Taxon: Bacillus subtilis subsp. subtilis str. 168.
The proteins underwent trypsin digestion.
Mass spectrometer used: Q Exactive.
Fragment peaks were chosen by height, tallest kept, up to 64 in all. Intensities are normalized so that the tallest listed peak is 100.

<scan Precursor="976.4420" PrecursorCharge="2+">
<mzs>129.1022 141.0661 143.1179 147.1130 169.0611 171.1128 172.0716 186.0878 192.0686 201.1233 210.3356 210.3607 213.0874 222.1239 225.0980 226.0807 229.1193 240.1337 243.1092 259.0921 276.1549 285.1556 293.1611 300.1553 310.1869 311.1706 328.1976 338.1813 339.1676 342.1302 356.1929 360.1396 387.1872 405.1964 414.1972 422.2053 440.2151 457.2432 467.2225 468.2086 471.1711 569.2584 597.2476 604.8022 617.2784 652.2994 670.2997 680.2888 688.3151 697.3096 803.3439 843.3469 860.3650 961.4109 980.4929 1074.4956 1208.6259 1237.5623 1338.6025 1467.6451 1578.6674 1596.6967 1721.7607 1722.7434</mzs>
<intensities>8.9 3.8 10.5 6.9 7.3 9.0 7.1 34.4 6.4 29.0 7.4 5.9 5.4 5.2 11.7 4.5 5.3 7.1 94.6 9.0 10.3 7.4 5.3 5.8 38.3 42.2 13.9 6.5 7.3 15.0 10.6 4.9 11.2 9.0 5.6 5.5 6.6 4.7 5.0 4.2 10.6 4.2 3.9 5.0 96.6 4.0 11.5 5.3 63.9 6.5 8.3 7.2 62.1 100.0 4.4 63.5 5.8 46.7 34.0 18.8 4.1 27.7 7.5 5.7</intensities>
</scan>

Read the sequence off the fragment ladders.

Charge 2+ and m/z 976.4420 put the neutral mass of the precursor at 1950.869 Da.

y series, read from the C-terminus, starting from water plus a proton (19.018):
y1 147.1130: +128.0952 = K
y2 276.1549: +129.0419 = E
y3 405.1964: +129.0415 = E
y5 617.2784: +212.0820 = a gap that may be D + P (this step gives no order)
y6 688.3151: +71.0367 = A
y7 803.3439: +115.0288 = D
y8 860.3650: +57.0211 = G
y9 961.4109: +101.0459 = T
y10 1074.4956: +113.0847 = L/I
y11 1237.5623: +163.0667 = Y
y12 1338.6025: +101.0402 = T
y13 1467.6451: +129.0426 = E
y14 1596.6967: +129.0516 = E
Difference between MH+ and the last y ion: 355.18 = a gap, not read here

b ions: N-terminus first, starting mass one proton (1.007):
b2 186.0878: +185.0805 = a gap that may be A + N, or G + Q (this step gives no order)
b3 243.1092: +57.0214 = G
b4 356.1929: +113.0837 = L/I

Together the steps give <gap 185.0805>GLEETYLTGDA<gap 212.0820>EEK, with each open stretch written as its mass. Mass does not tell L from I, so L stands for either.

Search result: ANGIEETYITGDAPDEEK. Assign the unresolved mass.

- AN: calculated 185.080, observed 185.0805
- PD: calculated 212.080, observed 212.0820
Total: 1950.869 Da calculated, 1950.869 Da from the precursor.

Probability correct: 99%
Interpreted peaks: {"y1-H2O": 129.1022, "internal GI-CO": 143.1179, "y1": 147.1130, "b2-NH3": 169.0611, "internal GI": 171.1128, "internal NG": 172.0716, "b2": 186.0878, "internal PD": 213.0874, "b3-H2O": 225.0980, "b3-NH3": 226.0807, "b3": 243.1092, "internal EE": 259.0921, "y2": 276.1549, "internal NGI": 285.1556, "internal GIE": 300.1553, "a4": 328.1976, "b4-H2O": 338.1813, "b4-NH3": 339.1676, "internal PDE": 342.1302, "b4": 356.1929, "internal EET": 360.1396, "y3-H2O": 387.1872, "y3": 405.1964, "internal NGIE": 414.1972, "b5-H2O": 467.2225, "b5-NH3": 468.2086, "internal PDEE": 471.1711, "b6-NH3": 597.2476, "y5": 617.2784, "y6-H2O": 670.2997, "y6": 688.3151, "b7-H2O": 697.3096, "y7": 803.3439, "y8": 860.3650, "y9": 961.4109, "y10": 1074.4956, "y11": 1237.5623, "y12": 1338.6025, "y13": 1467.6451, "y14": 1596.6967}